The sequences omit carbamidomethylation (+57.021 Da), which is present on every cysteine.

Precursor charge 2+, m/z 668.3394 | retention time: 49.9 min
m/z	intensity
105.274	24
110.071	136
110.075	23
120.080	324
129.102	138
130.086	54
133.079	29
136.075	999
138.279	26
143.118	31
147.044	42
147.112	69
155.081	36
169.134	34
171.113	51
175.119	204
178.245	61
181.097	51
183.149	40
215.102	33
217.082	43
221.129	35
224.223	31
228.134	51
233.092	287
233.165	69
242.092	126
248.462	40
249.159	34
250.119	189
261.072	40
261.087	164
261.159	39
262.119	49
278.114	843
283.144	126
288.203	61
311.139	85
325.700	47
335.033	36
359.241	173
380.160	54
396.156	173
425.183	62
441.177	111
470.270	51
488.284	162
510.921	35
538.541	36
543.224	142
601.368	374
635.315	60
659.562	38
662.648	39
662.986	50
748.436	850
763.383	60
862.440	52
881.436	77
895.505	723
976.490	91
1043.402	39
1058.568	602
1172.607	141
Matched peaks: 175.119 is y1, 288.203 is y2, 359.241 is y3, 488.284 is y4, 601.368 is y5, 748.436 is y6, 895.505 is y7, 1058.568 is y8, 1172.607 is y9, 278.114 is b2, 441.177 is b3, 470.270 is y4-H2O, 261.087 is b2-NH3, 250.119 is a2, 233.165 is int(FL-CO), 261.159 is int(FL), 283.144 is int(YF-CO), 311.139 is int(YF), 425.183 is int(NYF), 120.080 is imm(F), 136.075 is imm(Y)
Likeliest peptide: YNYFFLEAIR, probability 99%
Modified residues: none
Molecular formula: C66H90N14O16
Monoisotopic mass: 1334.6659 Da
Intensity explained: 71%
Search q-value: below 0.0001

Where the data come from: Sample origin: Prevotella intermedia ATCC 25611 = DSM 20706. Recorded for this sample: strain: ATCC 25611; medium: brain-heart infusion and tryptic soy broth with hemin, vitamin K and cysteine; time: 24 h growth. Cleavage enzyme: trypsin. Spectra were acquired on Orbitrap Fusion Lumos.